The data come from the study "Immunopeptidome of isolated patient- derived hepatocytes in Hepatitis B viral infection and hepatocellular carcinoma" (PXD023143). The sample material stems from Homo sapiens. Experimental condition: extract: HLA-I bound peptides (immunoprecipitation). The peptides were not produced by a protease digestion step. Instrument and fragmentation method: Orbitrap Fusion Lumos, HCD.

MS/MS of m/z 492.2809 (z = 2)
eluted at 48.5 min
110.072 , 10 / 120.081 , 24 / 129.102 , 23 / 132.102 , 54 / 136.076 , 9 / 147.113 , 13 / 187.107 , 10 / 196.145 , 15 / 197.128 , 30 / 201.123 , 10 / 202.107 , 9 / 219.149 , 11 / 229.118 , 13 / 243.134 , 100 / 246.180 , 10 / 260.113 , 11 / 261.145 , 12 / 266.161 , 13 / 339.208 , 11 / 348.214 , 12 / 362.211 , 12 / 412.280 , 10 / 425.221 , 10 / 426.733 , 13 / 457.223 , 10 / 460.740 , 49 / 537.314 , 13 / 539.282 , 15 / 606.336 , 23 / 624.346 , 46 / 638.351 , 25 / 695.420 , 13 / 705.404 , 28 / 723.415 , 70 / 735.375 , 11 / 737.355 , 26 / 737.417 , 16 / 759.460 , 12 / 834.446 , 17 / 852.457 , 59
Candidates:
  KHSALSVEL (99%)
Modified residues: none | Chemical formula: C43H74N12O14 | Precursor error: +2.5 ppm | Share of listed intensity explained: 59% | Protein match: von Willebrand factor (VWF, P04275) | Protein positions: 2008-2016 | Taxon: Homo sapiens | Observed mass: 982.547 Da
Ions assigned: imm H at 110.072 | y1 at 132.102 | int SV at 187.107 | int LS at 201.123 | int VE at 229.118 | y2-H2O at 243.134 | y2 at 261.145 | b2 at 266.161 | b7²⁺ at 362.211 | b8²⁺ at 426.733 | b5 at 537.314 | b6-H2O at 606.336 | b6 at 624.346 | a7 at 695.420 | b7-H2O at 705.404 | b7 at 723.415 | b8-H2O at 834.446 | b8 at 852.457